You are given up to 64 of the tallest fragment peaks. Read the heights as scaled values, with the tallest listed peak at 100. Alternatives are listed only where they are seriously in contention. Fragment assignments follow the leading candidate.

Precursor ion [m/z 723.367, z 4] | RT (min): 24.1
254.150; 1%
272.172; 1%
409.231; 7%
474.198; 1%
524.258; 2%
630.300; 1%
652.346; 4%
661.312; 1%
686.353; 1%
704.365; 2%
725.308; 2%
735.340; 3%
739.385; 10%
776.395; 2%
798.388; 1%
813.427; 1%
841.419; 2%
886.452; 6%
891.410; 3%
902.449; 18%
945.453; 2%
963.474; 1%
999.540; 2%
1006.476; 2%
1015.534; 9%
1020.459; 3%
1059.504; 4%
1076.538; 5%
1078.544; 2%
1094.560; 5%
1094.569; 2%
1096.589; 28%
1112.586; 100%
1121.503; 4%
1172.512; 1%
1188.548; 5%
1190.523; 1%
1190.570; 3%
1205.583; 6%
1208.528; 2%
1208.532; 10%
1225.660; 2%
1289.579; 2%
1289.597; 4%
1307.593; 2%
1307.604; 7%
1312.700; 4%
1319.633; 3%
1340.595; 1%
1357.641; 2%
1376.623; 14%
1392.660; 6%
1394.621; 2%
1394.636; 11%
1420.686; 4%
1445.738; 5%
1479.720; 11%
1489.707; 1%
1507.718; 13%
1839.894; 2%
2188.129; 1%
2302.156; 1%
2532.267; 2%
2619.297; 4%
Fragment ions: y2 +PR 272.172 | y3 +H 409.231 | y4 +D 524.258 | y5 +K 652.346 | y6 +S 739.385 | y7 +F 886.452 | y8 +L 999.540 | y9 +P(+15.99) 1112.586 | y10 +I 1225.660 | y11 +S 1312.700 | y18 2188.129 | y18^2 1094.569 | y19 +N 2302.156 | y21 +TE 2532.267 | b19^2 1076.538 | b23 2619.297 | b3-H2O 254.150 | internal-PNFD 474.198 | internal-P(+15.99)LFSKD 704.365
Top candidate: ASISTENFRPNFDVSIP(+15.99)LFSKDHPR [likely, 70%]

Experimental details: The sample analysed here came from Homo sapiens. The sample: strain: FreeStyle 293-F; material: purified recombinant protein complex (EXT1-EXT2); genotype: co-expression of N-terminally truncated EXT1 and EXT2 (His-tagged, secreted); extract: in-gel trypsin digest. Protease for the digest: trypsin. The measurements were made on Q Exactive.